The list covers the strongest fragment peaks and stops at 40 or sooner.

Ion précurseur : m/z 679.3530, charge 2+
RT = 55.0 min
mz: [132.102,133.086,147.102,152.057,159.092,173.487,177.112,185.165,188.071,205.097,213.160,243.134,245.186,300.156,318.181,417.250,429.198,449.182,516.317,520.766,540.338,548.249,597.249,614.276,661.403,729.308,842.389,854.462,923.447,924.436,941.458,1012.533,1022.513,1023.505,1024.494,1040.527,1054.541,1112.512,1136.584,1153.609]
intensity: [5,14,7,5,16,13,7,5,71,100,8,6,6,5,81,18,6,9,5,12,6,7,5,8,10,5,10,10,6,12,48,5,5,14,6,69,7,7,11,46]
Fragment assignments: 205.097 = y1, 318.181 = y2, 417.250 = y3, 516.317 = y4, 300.156 = b3, 429.198 = b4, 614.276 = b6, 729.308 = b7, 842.389 = b8, 941.458 = b9, 1040.527 = b10, 1153.609 = b11, 597.249 = b6-NH3, 923.447 = b9-H2O, 924.436 = b9-NH3, 1022.513 = b10-H2O, 1023.505 = b10-NH3, 1136.584 = b11-NH3, 1012.533 = a10, 185.165 = LV-CO internal, 213.160 = LV internal, 243.134 = EL internal, 159.092 = immonium W
Candidate: GELENADLVVLW
Conf.: 0.99
Competing matches: none found
Mods: none; Calculated mass: 1356.6925 Da; Bonds covered: 8 of 11; Protein match: Dopamine beta-hydroxylase (DBH, P09172); Position in protein: 93-104; Organism: Homo sapiens; Precursor neutral mass: 1356.691 Da; Residues the ladder does not order: G1-L3, N5-A6

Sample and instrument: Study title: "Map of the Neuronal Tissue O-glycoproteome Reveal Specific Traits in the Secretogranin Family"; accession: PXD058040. The sample is from Homo sapiens. The study maps GalNAc-type O-glycosylation and glycosaminoglycan (GAG) attachment sites on neuronal proteins. These runs analyse GAG-glycopeptides from the secretome of wild-type SH-SY5Y neuroblastoma cells, used to identify GAG attachment sites, for example on Chromogranin A. Sample details: strain: SH-SY5Y; material: conditioned culture medium (secretome); genotype: wild type; medium: serum-free RPMI. Cleavage enzyme: trypsin. Instrument: Orbitrap Fusion (fragmentation by HCD).